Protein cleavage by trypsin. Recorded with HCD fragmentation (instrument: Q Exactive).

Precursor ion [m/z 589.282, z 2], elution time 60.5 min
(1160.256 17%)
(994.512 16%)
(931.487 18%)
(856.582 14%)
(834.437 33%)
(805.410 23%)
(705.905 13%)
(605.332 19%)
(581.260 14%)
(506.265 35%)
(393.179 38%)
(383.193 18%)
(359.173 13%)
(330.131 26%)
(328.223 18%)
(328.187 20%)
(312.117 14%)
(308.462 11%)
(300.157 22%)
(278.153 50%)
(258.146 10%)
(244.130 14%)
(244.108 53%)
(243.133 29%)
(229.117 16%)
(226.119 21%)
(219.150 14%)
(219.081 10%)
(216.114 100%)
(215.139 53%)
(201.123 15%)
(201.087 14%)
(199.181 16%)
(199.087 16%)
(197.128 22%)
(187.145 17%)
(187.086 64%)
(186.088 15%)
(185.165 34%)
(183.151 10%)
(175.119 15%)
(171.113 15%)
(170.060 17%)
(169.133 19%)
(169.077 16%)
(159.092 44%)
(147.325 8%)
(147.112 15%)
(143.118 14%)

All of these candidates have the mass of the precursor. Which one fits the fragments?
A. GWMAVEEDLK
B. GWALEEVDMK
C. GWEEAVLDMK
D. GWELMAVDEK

Candidate C, GWEEAVLDMK.

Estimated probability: 98%
Ions assigned:
| m/z | ion |
|---|---|
| 216.114 | a2 |
| 244.108 | b2 |
| 278.153 | y2 |
| 159.092 | immonium W |
| 393.179 | y3 |
| 506.265 | y4 |
| 330.131 | internal EEA |
| 805.410 | y7 |
| 300.157 | internal EAV |
| 328.187 | internal VLD |
| 605.332 | y5 |
| 147.112 | y1 |
| 312.117 | internal EEA-H2O |